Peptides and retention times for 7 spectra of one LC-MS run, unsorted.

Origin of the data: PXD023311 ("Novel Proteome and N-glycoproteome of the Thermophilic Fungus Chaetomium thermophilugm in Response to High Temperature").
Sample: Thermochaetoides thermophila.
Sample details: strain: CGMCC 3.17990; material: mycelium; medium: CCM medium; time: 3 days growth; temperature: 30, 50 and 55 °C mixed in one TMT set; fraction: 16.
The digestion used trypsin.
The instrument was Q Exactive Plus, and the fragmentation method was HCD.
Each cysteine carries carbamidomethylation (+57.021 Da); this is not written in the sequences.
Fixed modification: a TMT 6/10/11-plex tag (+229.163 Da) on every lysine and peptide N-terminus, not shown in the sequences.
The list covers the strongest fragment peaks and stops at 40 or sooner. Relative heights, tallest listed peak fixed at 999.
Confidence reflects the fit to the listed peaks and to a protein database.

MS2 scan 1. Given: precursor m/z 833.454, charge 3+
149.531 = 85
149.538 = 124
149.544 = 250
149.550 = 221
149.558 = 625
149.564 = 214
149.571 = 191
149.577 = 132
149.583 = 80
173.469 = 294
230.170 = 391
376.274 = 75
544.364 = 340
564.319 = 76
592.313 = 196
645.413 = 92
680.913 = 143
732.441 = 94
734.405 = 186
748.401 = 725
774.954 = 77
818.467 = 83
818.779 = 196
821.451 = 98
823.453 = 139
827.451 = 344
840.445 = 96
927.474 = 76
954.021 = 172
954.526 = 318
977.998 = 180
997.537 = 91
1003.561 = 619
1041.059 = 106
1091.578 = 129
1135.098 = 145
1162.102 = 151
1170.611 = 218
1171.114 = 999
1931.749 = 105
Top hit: STSSPSSSSTKPSSSTPAK
Reliability: very high
Peaks accounted for:
b11(2+)	748.401
y8	1003.561
intact tag	230.170
p-18(3+)	827.451
y3	544.364
y15(2+)+i	954.526
b4	592.313
b16(2+)	977.998
y15(2+)	954.021
y9(2+)	680.913
y18(2+)	1091.578
y17(2+)	1041.059
b13(2+)	840.445
y5	732.441
y4	645.413
y16(2+)	997.537
y12(2+)	818.467
y11(2+)	774.954
a4	564.319
b15(2+)	927.474
y1	376.274
tR = 8.9 min

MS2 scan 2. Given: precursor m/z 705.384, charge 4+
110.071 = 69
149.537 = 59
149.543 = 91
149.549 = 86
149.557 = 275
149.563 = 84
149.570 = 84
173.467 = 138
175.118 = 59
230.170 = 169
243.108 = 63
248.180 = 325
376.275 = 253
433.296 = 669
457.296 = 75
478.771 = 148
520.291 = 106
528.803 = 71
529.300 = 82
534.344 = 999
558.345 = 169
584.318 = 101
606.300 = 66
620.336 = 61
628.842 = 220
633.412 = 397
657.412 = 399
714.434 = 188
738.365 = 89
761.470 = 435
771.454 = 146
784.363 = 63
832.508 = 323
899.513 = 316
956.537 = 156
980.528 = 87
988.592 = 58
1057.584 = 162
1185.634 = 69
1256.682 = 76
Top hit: NITVGGQGTQAGGAGTSGSGVAGAVTGK
Reliability: very high
Peaks accounted for:
y3	534.344
y2	433.296
y6	761.470
b4	657.412
y4	633.412
y7	832.508
b7	899.513
y1	376.275
b5	714.434
b3	558.345
intact tag	230.170
b9	1057.584
b8	956.537
b6	771.454
b11	1256.682
b2	457.296
b10	1185.634
internal-GGQ	243.108
y9	988.592
tR = 18.8 min

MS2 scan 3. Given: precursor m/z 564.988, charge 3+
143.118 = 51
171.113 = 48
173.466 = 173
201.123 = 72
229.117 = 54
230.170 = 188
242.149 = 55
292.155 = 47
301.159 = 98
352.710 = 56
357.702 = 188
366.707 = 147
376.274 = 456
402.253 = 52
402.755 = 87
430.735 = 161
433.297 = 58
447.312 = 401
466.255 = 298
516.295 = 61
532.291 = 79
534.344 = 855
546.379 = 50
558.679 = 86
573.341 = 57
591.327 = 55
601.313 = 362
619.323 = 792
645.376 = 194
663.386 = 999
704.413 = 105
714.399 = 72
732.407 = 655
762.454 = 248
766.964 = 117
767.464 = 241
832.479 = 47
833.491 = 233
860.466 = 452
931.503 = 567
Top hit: QSSSIQAVESAK
Reliability: very high
Peaks accounted for:
y4	663.386
y3	534.344
b4	619.323
b5	732.407
b7	931.503
y1	376.274
b6	860.466
y2	447.312
b4-18	601.313
y5	762.454
y6	833.491
y4-18	645.376
intact tag	230.170
a5	704.413
b3	532.291
b5-18	714.399
internal-SI	201.123
a4	591.327
internal-IQ	242.149
internal-VE	229.117
internal-AV-28	143.118
internal-AV	171.113
tR = 16.0 min

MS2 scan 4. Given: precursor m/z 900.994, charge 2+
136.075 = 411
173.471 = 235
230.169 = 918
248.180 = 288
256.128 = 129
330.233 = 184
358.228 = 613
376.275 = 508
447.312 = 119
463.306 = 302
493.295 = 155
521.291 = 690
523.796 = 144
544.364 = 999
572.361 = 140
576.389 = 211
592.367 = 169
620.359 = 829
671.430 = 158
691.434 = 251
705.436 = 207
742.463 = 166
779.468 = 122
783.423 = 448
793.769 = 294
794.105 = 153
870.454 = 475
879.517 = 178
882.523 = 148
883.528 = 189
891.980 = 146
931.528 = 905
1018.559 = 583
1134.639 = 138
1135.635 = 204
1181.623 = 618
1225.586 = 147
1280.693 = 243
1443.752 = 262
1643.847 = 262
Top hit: QYVYSPEELSK
Reliability: very high
Peaks accounted for:
intact tag	230.169
y6	931.528
b3	620.359
b2	521.291
y8	1181.623
b1	358.228
y7	1018.559
y1	376.275
b5	870.454
b4	783.423
Imm-Y	136.075
y2	463.306
y10	1443.752
y9	1280.693
y3	576.389
y4	705.436
a1	330.233
a3	592.367
a2	493.295
b8	1225.586
p-18(2+)	891.980
tR = 21.8 min

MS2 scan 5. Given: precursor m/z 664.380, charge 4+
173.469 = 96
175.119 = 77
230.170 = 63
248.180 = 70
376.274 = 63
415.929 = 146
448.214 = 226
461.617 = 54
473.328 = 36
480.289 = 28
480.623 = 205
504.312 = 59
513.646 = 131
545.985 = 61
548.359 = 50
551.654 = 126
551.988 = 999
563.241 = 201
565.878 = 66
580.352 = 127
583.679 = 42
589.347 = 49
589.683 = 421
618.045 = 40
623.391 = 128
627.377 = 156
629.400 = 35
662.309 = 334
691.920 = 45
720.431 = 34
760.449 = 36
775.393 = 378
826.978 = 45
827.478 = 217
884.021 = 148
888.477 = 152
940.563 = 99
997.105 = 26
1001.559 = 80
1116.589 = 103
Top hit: KKADDHGVDLLLVDTGDR
Reliability: very high
Peaks accounted for:
b9(3+)	551.988
b10(3+)	589.683
y7	775.393
y6	662.309
y4	448.214
b9(2+)	827.478
b7(3+)	480.623
y5	563.241
b11(3+)	627.377
y8	888.477
b10(2+)	884.021
b5(3+)	415.929
b8(3+)	513.646
b5(2+)	623.391
y10	1116.589
b11(2+)	940.563
y9	1001.559
y1	175.119
b4(2+)	565.878
intact tag	230.170
b6(3+)	461.617
b6(2+)	691.920
b7(2+)	720.431
b12(2+)	997.105
tR = 19.3 min

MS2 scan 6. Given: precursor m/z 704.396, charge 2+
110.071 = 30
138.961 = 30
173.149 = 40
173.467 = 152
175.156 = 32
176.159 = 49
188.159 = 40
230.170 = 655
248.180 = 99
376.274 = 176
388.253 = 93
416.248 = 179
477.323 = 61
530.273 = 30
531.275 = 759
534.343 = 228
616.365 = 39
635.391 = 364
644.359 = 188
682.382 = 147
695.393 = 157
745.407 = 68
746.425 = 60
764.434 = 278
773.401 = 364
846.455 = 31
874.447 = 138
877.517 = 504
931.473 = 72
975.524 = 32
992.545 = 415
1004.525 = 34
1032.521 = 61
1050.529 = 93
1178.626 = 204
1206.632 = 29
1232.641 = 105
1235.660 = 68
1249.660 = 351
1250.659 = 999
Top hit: WDIETGTK
Reliability: very high
Peaks accounted for:
b2	531.275
intact tag	230.170
y6	877.517
y7	992.545
y4	635.391
b4	773.401
y5	764.434
y3	534.343
b3	644.359
b1	416.248
y1	376.274
p-18(2+)	695.393
b5	874.447
a1	388.253
b6	931.473
a4	745.407
b7	1032.521
y2	477.323
y5-18	746.425
a3	616.365
a7	1004.525
y7-17	975.524
a5	846.455
tR = 22.4 min

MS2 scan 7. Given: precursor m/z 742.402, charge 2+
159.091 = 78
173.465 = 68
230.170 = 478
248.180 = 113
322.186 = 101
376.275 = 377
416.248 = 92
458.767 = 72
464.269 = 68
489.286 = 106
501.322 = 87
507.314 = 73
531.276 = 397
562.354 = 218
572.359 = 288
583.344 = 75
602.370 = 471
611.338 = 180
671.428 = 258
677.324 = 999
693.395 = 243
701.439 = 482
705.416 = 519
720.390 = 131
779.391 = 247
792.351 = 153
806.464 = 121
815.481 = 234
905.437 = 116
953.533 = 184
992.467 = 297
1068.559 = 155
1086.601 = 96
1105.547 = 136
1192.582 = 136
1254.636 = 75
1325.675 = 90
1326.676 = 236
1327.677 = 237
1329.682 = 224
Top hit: WDFTPTMK
Reliability: very high
Peaks accounted for:
y4	705.416
intact tag	230.170
b2	531.276
y1	376.275
b4	779.391
y6	953.533
y7	1068.559
y5	806.464
b1	416.248
Imm-W	159.091
y2	507.314
tR = 28.4 min